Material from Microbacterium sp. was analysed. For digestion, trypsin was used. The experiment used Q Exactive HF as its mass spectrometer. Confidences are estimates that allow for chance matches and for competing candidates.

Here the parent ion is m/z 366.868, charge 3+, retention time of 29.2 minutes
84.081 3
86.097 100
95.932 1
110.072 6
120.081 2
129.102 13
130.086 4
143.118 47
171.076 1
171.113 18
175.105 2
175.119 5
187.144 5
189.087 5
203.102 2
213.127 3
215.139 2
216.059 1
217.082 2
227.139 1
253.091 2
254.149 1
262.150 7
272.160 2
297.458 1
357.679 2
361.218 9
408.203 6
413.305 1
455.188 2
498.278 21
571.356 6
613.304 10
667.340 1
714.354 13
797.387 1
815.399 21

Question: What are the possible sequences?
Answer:
- LGITTDHVSR | 0.99

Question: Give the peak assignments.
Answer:
y1 +R	175.119
y2 +S	262.150
y3 +V	361.218
y4 +H	498.278
y5 +D	613.304
y6 +T	714.354
y6^2+	357.679
y7 +T	815.399
y7^2+	408.203
b2 +LG	171.113
y7-H2O	797.387
a2	143.118
int. IT-CO	187.144
int. TD-CO	189.087
int. TT	203.102
int. IT	215.139
int. TD	217.082
int. DH	253.091
int. GIT-H2O	254.149
int. GIT	272.160
int. TTDH	455.188
imm(L/I)	86.097
imm(H)	110.072

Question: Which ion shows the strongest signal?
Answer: For m/z 86.097, the assignment is imm(L/I): the immonium ion of leucine or isoleucine.